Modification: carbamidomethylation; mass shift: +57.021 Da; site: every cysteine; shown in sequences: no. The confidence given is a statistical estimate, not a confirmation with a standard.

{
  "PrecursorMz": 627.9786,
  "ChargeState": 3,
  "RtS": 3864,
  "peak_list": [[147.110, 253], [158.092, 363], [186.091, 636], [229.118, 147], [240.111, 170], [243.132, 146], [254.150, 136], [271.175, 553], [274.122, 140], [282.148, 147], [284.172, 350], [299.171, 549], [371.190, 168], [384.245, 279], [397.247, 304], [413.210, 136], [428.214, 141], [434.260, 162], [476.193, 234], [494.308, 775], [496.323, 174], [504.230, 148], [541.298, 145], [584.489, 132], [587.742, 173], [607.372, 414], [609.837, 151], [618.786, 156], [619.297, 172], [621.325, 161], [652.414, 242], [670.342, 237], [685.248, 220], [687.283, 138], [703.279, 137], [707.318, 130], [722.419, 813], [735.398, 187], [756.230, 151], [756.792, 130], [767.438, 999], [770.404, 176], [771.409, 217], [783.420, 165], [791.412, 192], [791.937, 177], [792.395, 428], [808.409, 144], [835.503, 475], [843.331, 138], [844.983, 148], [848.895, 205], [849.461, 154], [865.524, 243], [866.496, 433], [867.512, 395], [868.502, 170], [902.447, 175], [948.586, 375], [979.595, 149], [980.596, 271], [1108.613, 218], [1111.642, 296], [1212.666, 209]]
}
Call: NALCDEACLLDIPHLK 99%
PTMs: only the fixed ones
Cleavages seen: 6 of 15
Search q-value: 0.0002
Source protein: V-type proton ATPase subunit C (TGME49_315620, A0A125YL36)
Position in protein: 43-58
Order taken from the database: N1-L3, C4-A7, D11-I12, P13-K16
Peaks accounted for:
158.092  a(2)
271.175  a(3)
282.148  b(3)-NH3
299.171  b(3)
494.308  y(4)
722.419  y(6)
835.503  y(7)
948.586  y(8)
1108.613  y(9)
Probable co-eluting peptide: AGGLLEQTMLVNGVVLHK (3+), giving y(2) 284.172, y(4) 496.323, b(6) 541.298, y(6) 652.414, b(8) 770.404, y(8) 865.524

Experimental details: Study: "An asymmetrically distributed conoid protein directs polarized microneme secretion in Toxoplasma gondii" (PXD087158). The sample was taken from Toxoplasma gondii ME49. Biotinylated proteins enriched on streptavidin magnetic beads, separated by SDS-PAGE, in-gel reduced, alkylated and trypsin-digested; peptides analysed by LC-MS/MS on Orbitrap Astral and Orbitrap Eclipse. Sample details: extract: streptavidin enrichment of biotinylated proteins, in-gel tryptic digest. enzyme=trypsin.